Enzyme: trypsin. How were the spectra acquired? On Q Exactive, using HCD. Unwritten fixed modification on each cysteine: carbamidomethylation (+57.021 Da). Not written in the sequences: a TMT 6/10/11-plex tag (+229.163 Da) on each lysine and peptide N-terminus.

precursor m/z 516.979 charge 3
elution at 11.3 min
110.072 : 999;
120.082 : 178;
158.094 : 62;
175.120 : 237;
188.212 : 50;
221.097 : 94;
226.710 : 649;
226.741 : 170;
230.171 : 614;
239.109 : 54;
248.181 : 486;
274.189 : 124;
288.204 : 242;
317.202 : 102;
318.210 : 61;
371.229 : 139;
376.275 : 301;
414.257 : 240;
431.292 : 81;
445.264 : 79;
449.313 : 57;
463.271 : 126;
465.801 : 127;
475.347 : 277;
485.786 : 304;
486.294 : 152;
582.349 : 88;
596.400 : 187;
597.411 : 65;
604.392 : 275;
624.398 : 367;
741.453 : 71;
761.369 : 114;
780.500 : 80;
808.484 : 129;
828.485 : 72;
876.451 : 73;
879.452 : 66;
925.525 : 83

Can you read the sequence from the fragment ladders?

The uncharged mass of the precursor at m/z 516.979 (3+) is 1547.915 Da.

The y series is read from the C-terminus and starts from water plus a proton (19.018):
y1 376.275: +357.257 = K(+229.16)
y2 475.347: +99.072 = V
y3 604.392: +129.045 = E
y4 741.453: +137.061 = H
y5 828.485: +87.032 = S
y6 925.525: +97.040 = P
What is left from the last y ion to MH+: 623.40 = a gap that this step does not resolve

b ladder, starting at 1.007 for a proton, read from the N-terminus:
b2 414.257: +413.250 = a gap, perhaps P + S, after taking off the terminal +229.16
b4 624.398: +210.141 = a gap, perhaps L/I + P
b6 808.484: +184.086 = a gap, perhaps P + S

Partial sequence: (413.250 Da)(210.141 Da)PSHEVK.

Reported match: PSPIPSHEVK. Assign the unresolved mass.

Gap 413.250 -> [TMT6plex]-PS (413.248)
Gap 210.141 -> PI (210.137)
The whole peptide comes to 1547.908 Da, against 1547.915 measured.

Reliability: 0.90
Peak labels:
m/z 110.072: Imm-H
m/z 230.171: intact tag
m/z 624.398: b4
m/z 376.275: y1
m/z 475.347: y2
m/z 604.392: y3
m/z 414.257: b2
m/z 596.400: a4
m/z 371.229: y4 2+
m/z 808.484: b6
m/z 463.271: y6 2+
m/z 925.525: y6
m/z 828.485: y5
m/z 741.453: y4
m/z 597.411: a4 M+1